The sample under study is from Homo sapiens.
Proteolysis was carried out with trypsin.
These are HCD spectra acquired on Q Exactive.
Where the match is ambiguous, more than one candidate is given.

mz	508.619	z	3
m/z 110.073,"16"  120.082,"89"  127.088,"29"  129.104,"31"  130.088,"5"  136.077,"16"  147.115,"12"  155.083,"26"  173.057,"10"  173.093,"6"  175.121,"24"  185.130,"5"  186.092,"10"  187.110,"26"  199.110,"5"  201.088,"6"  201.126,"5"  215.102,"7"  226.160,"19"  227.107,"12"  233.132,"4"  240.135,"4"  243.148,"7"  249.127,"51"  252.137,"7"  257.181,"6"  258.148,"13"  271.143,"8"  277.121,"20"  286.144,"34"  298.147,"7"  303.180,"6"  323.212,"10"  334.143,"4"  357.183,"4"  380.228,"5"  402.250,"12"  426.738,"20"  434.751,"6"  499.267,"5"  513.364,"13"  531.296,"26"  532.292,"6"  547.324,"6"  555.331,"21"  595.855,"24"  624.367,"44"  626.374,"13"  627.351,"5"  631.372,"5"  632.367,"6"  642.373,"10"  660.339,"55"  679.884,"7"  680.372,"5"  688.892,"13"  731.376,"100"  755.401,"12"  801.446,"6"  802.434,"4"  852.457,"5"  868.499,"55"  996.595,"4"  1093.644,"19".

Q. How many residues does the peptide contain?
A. A total of 13 residues.

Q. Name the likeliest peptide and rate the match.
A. FEGPPKPEEPLKR (very strong, 99%)

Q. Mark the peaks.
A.
y1 175.121
y4 513.364
y4++ 257.181
y7 868.499
y7++ 434.751
y8 996.595
y9 1093.644
y9++ 547.324
y10++ 595.855
y11++ 624.367
y12++ 688.892
b2 277.121
b3 334.143
y12-H2O++ 679.884
y12-NH3++ 680.372
a2 249.127
int(GPP) 252.137
int(PPK) 323.212
imm F 120.082

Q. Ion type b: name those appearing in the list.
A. b2 and b3.

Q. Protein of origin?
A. Neutral cholesterol ester hydrolase 1 (NCEH1, Q6PIU2), residues 95 to 107.